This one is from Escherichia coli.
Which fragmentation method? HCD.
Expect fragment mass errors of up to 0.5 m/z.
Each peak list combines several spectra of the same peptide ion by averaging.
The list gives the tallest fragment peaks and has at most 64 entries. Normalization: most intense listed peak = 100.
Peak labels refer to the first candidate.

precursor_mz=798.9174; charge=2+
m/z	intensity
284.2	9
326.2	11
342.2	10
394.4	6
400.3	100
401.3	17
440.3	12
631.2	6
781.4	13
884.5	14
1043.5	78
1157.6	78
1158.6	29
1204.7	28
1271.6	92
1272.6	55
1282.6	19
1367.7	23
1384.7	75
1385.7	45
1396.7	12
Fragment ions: 400.3: y3 | 1043.5: y8 | 1157.6: y9 | 1271.6: y10 | 1384.7: y11 | 326.2: b3 | 440.3: b4 | 1367.7: y11-NH3 | 401.3: y3 isotope | 1158.6: y9 isotope | 1272.6: y10 isotope | 1385.7: y11 isotope
Peptide call: IVLNNC[+57.0215]QLQNPQR
Chance of being right: 90%
Mods: carbamidomethylation on C6 | Molecular formula: C66H113N23O21S | Calculated mass: 1595.8202 Da | Bonds covered: 5 of 12 | Protein's organism: Escherichia coli | Order not fixed by the main ion series: I1-V2, C6-N10, P11-R13